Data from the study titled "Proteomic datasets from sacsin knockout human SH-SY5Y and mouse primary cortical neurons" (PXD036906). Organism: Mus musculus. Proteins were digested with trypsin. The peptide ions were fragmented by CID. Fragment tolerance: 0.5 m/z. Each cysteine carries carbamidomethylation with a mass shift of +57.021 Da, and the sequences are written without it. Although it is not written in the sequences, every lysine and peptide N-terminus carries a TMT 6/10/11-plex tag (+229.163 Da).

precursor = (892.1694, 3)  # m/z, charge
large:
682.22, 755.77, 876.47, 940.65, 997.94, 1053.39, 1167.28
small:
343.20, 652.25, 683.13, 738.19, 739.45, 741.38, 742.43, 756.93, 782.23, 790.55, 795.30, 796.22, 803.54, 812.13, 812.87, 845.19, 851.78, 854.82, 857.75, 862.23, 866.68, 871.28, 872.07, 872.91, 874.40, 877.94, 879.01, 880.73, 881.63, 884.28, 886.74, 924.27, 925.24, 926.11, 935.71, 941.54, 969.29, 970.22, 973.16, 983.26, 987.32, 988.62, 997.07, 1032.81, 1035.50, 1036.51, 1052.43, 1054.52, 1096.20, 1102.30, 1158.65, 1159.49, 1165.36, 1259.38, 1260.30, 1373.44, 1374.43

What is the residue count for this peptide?
A total of 21 residues.

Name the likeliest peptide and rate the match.
#1 LPAQVPMEYNHLQEIPIIALR, 0.99

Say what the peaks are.
343.20 is b1, 652.25 is y11(2+), 682.22 is y6, 683.13 is y6 M+1, 738.19 is b5, 755.77 is b11(2+), 790.55 is y13(2+), 795.30 is y7, 812.13 is b12(2+), 854.82 is y14(2+), 924.27 is y8, 940.65 is b14(2+), 969.29 is y16(2+), 997.07 is b15(2+), 1035.50 is y9-NH3, 1036.51 is y9-NH3 M+1, 1052.43 is y9, 1158.65 is b18(2+), 1165.36 is y10

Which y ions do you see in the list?
y6, y7, y8, y9, y10, y11, y13, y14 and y16.

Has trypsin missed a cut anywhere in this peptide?
No missed cleavages.

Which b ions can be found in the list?
b1, b5, b11, b12, b14, b15 and b18.